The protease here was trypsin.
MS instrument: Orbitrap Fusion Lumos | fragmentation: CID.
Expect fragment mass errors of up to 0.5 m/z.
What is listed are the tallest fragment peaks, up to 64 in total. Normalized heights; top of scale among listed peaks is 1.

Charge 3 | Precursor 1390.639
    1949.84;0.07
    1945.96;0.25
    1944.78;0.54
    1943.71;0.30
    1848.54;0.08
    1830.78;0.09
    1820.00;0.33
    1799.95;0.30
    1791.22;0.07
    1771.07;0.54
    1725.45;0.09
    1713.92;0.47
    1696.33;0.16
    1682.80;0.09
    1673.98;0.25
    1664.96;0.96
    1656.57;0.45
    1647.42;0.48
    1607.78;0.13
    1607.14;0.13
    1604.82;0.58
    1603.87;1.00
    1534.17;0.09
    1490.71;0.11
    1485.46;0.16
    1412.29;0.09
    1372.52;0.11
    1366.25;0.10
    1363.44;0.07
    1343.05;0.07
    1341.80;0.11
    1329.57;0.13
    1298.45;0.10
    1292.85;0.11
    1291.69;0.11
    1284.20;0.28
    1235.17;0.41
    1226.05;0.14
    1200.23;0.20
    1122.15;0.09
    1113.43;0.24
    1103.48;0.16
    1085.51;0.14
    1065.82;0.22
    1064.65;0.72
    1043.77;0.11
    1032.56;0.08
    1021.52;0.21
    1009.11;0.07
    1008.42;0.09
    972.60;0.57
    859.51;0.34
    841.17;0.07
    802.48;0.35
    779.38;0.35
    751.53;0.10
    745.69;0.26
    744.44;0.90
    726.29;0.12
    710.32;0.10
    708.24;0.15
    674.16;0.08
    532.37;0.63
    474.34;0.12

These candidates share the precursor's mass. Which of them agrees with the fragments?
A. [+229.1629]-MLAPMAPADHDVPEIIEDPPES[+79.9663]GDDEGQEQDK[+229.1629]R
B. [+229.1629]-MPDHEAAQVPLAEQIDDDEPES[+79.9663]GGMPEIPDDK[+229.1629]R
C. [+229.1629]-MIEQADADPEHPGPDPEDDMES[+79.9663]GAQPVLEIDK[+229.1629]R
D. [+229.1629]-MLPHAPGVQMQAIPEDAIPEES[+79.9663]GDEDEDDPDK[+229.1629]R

[+229.1629]-MLPHAPGVQMQAIPEDAIPEES[+79.9663]GDEDEDDPDK[+229.1629]R, candidate D. Tally of matched b and y ions: 6 for A, 9 for B, 11 for C and 32 for D.

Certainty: 0.99
Fragment annotation:
- 532.37: y2
- 744.44: y4
- 859.51: y5
- 1103.48: y7
- 674.16: y9^2
- 1944.78: y14
- 1021.52: y15^2
- 1284.20: y20^2
- 1696.33: y28^2
- 474.34: b2
- 779.38: b5
- 1032.56: b8
- 1291.69: b10
- 1490.71: b12
- 1603.87: b13
- 802.48: b13^2
- 1008.42: b17^2
- 1412.29: b24^2
- 1534.17: b26^2
- 1656.57: b28^2
- 1713.92: b29^2
- 1820.00: b31^2
- 1085.51: y7-H2O
- 1329.57: y9-H2O
- 1064.65: y17-H3PO4^2
- 1122.15: y18-H3PO4^2
- 1791.22: y30-H2O^2
- 1799.95: y31-H3PO4^2
- 1363.44: b24-H3PO4^2
- 1485.46: b26-H3PO4^2
- 1607.14: b28-H3PO4^2
- 1664.96: b29-H3PO4^2
- 1771.07: b31-H3PO4^2
- 1949.84: b32-H3PO4^2
- 710.32: b11^2 or y17-H3PO4^3
- 1113.43: y17^2 or b19^2
- 1235.17: y20-H3PO4^2 or y19^2
- 1292.85: b10 isotope
- 1604.82: b13 isotope
- 1945.96: y14 isotope